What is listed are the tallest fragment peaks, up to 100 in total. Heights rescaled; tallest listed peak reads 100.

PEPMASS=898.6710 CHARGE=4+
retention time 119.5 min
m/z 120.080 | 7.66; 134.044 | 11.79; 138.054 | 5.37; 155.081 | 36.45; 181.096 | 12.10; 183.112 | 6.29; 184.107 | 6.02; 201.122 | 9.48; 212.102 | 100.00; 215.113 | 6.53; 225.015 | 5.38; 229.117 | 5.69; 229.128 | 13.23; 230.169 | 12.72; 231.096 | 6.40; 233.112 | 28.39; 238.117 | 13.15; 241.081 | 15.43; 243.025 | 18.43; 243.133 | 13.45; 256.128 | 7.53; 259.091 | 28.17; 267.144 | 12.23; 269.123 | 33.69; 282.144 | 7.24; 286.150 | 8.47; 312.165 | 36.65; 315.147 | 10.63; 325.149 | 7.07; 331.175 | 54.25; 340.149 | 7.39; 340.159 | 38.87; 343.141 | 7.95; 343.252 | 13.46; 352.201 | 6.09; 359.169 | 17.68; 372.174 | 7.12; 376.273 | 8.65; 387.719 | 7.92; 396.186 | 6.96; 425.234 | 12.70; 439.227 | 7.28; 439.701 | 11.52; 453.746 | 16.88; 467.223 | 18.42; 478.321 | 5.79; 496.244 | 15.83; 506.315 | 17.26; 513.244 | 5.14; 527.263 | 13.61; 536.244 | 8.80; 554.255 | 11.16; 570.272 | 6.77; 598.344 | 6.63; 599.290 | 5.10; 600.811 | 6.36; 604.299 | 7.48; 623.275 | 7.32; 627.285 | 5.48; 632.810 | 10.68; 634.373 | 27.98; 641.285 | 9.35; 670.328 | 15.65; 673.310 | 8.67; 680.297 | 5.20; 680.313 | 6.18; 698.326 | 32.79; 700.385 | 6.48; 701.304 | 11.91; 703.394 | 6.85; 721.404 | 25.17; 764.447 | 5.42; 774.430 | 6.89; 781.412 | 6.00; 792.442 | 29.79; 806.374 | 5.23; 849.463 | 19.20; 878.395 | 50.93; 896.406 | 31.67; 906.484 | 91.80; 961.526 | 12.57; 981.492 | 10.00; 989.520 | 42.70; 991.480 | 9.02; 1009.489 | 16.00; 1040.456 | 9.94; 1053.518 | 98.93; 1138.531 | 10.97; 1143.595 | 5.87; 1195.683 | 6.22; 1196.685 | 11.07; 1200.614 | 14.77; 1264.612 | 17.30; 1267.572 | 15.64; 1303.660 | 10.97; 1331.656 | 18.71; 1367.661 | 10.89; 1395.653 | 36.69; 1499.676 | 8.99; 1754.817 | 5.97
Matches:
#1 (+229.16)-LYQSAGGM(+15.99)PGGMPGGFPGGGAPPSGGASSGPTIEEVD (prob. 90%)
Explained intensity: 51%
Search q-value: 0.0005
Source protein: Heat shock cognate 71 kDa protein (HSPA8, P11142)
Protein positions: 610-646
Organism: Homo sapiens
Measured neutral mass: 3590.655 Da
Residues the ladder does not order: P9-G11, P13-A21, P22-E35
Peak annotations: imm F (120.080), y1 (134.044), PGG internal (212.102), cleaved tag (230.169), y2 (233.112), GPT-H2O internal (238.117), GPT internal (256.128), PGGG internal (269.123), PPS internal (282.144), PGGGA internal (340.159), PGGM internal (343.141), b1 (343.252), PGGF internal (359.169), IEE internal (372.174), PPSGG internal (396.186), PPSGGA internal (467.223), a2 (478.321), b2 (506.315), PGGFPG internal (513.244), PTIEE internal (570.272), b3 (634.373), b4-H2O (703.394), b4 (721.404), a5 (764.447), b5-H2O (774.430), b5 (792.442), b6 (849.463), b7 (906.484), b8-CH4SO (989.520), b8 (1053.518), b10-CH4SO (1143.595), b11-CH4SO (1200.614), b11 (1264.612), b12-CH4SO (1331.656), a12 (1367.661), b12 (1395.653), y16 (1499.676)

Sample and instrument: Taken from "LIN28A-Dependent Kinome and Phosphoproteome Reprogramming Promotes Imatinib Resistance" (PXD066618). Origin (species): Homo sapiens. The study compares the proteome and phosphoproteome of the K562 chronic myeloid leukemia cell line with an imatinib-resistant derivative (ImR), cultured with or without imatinib, to find mediators of tyrosine kinase inhibitor resistance. Further TMT plexes compare ImR cells with LIN28A shRNA knockdown against scrambled control, and K562 cells overexpressing LIN28A against empty vector. Each run is a high-pH fraction of one multiplexed TMT-11plex pool, so conditions are mixed within each run. Sample details: material: cells; medium: IMDM with GlutaMAX and 10% fetal bovine serum; extract: pSer/pThr phosphopeptides (Ti4+-IMAC). The proteins were cleaved with trypsin. Acquisition: HCD on Q Exactive Plus.